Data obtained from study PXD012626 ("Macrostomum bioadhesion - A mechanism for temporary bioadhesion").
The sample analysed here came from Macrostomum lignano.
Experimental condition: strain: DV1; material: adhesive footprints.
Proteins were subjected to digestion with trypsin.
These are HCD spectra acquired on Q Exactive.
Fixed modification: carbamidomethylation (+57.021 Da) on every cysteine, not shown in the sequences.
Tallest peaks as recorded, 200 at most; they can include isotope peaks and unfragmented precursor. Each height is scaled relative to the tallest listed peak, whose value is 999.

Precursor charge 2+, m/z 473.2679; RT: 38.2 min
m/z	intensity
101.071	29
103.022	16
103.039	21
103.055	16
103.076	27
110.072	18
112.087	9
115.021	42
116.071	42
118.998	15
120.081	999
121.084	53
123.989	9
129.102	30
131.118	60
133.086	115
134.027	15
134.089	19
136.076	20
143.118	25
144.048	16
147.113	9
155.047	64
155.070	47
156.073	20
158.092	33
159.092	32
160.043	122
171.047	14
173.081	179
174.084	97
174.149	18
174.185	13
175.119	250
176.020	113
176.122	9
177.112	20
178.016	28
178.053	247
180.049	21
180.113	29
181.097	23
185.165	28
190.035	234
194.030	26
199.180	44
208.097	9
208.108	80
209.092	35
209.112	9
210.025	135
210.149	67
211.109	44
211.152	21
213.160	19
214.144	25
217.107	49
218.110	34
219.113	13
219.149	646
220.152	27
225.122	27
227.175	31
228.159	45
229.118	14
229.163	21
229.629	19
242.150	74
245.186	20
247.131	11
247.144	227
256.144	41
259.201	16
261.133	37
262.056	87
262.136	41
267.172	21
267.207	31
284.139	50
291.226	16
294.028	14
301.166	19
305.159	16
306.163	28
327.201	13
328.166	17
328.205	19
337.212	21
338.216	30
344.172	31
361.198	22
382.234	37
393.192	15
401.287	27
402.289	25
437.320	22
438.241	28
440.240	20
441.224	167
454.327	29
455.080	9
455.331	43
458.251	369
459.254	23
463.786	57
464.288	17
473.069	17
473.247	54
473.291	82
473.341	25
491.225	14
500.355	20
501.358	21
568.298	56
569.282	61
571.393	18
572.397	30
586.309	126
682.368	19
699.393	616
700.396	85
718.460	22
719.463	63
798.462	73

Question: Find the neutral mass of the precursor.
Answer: Subtract 1.00728 from the m/z and multiply the result by 2: 944.521 Da.

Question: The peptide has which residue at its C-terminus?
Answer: R, that is, arginine.

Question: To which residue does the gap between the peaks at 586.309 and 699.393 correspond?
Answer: A gap of 113.084 fits leucine or isoleucine (L/I), residue mass 113.084.

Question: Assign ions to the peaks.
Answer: [(101.07, "imm(Q)"), (112.09, "imm(R-NH3)"), (120.08, "imm(F)"), (121.08, "imm(F) iso1"), (158.09, "y1-NH3"), (159.09, "imm(W)"), (175.12, "y1"), (176.12, "y1 iso1"), (185.17, "int(VL-CO)"), (213.16, "int(VL)"), (219.15, "a2"), (220.15, "a2 iso1"), (242.15, "int(LQ)"), (247.14, "b2"), (256.14, "int(PW-CO)"), (284.14, "int(PW)"), (344.17, "y2-NH3"), (361.20, "y2"), (440.24, "y3-H2O"), (441.22, "y3-NH3"), (458.25, "y3"), (459.25, "y3 iso1"), (568.30, "y4-H2O"), (569.28, "y4-NH3"), (586.31, "y4"), (682.37, "y5-NH3"), (699.39, "y5"), (700.40, "y5 iso1"), (798.46, "y6")]

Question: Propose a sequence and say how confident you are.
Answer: FVLQPWR
ID confidence: secure, 99%
Not ruled out: -

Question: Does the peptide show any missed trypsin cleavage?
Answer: There are none.

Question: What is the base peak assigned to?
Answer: m/z 120.081 is labelled imm(F), which refers to the immonium ion of phenylalanine.

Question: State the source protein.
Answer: Receptor protein-tyrosine kinase (A0A1I8GUD0), residues 3710 to 3716 (other genes whose proteins hold it: 2).